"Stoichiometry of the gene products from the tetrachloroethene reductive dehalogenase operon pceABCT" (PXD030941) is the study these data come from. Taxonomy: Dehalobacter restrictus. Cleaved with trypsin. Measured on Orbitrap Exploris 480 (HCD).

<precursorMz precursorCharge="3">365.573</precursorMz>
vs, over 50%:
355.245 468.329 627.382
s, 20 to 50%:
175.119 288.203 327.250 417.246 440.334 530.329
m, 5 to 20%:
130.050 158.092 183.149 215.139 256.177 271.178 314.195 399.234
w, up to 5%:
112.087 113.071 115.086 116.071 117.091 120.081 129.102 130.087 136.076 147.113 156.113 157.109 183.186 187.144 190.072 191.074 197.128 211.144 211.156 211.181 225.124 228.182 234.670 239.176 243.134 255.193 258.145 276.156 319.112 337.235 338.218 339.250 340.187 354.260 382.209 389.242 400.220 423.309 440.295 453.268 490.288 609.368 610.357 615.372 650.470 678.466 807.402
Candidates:
1) RVVLPIELR	firm, 99%
Elemental formula: C50H91N15O12; Calculated mass: 1093.6972 Da; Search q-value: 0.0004; Protein: AbrB/MazE/SpoVT family DNA-binding domain-containing protein (GQ588_00875, A0A857DGF9); Residues: 15-23; Species: Dehalobacter restrictus; Precursor neutral mass: 1093.697 Da; Termini: one end was not made by the enzyme
Peak annotations:
468.33 → b4
355.25 → b3
627.38 → y5
417.25 → y3
530.33 → y4
440.33 → a4
288.20 → y2
327.25 → a3
175.12 → y1
314.20 → y5++
183.15 → internal LP-CO
256.18 → b2
158.09 → y1-NH3
399.23 → y3-H2O
215.14 → internal IE-CO
271.18 → y2-NH3
340.19 → internal PIE
211.14 → internal LP
243.13 → internal IE
610.36 → y5-NH3
157.11 → y1-H2O
228.18 → a2
400.22 → y3-NH3
112.09 → Imm-R-NH3
678.47 → b6
120.08 → b2-NH3++
225.12 → internal IE-H2O
650.47 → a6
338.22 → b3-NH3
453.27 → internal LPIE
337.24 → b3-H2O
234.67 → b4++
609.37 → y5-H2O